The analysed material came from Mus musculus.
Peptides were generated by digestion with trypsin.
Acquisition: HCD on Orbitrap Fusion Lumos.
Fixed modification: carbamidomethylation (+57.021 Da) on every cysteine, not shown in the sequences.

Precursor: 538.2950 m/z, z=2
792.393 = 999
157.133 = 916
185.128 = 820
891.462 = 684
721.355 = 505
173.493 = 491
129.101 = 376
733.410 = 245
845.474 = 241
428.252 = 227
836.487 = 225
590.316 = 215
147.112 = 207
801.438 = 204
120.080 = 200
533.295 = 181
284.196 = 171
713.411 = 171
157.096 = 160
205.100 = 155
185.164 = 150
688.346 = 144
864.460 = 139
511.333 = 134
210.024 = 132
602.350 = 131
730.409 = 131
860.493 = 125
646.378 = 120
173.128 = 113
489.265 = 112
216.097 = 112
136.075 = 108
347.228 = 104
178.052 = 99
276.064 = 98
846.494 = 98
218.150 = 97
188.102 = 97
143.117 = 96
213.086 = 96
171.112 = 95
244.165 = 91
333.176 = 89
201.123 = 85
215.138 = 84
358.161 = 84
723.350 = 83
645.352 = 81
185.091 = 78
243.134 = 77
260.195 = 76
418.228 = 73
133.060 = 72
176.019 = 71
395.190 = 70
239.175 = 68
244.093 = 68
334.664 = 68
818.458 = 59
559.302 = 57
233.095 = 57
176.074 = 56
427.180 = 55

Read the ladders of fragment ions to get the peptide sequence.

Precursor record: m/z 538.2950 | charge 2+ | neutral mass 1074.575 Da.

Take water plus a proton (19.018) as the start and read the y series from the C-terminus:
y1 147.112: +128.094 = K
y2 260.195: +113.083 = L/I
y3 347.228: +87.033 = S
y5 590.316: +243.088 = a gap that could be D + Q, or E + N, or G + W
y6 721.355: +131.039 = M
y7 792.393: +71.038 = A
y8 891.462: +99.069 = V
Last y -> MH+ (whole peptide): 184.12 = a gap that could be A + L/I

b series, reading in from the N-terminus, initial value a proton (1.007):
b2 185.128: +184.121 = a gap that could be A + L/I
b3 284.196: +99.068 = V

Sequence with mass gaps: {184.121}VAM{243.088}SLK. Each L may be isoleucine.

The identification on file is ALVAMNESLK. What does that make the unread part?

- AL: calculated 184.121, observed 184.121
- NE: calculated 243.086, observed 243.088
The whole peptide comes to 1074.574 Da, against 1074.575 measured.

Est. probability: 99%
Explained peaks: y1 = 147.112; y2 = 260.195; y3 = 347.228; y5 = 590.316; y6 = 721.355; y7 = 792.393; y8 = 891.462; b2 = 185.128; b3 = 284.196; y1-H2O = 129.101; a2 = 157.133; int(VA-CO) = 143.117; int(VA) = 171.112; int(SL-CO) = 173.128; int(SL) = 201.123; int(NE-CO) = 216.097; int(NE) = 244.093
Likely interfering peptide: IEDLSQQAQLAAAEK (3+, m/z 538.95): b2 = 243.134; b3 = 358.161; y4 = 418.228; y5 = 489.265; y6 = 602.350; y7 = 730.409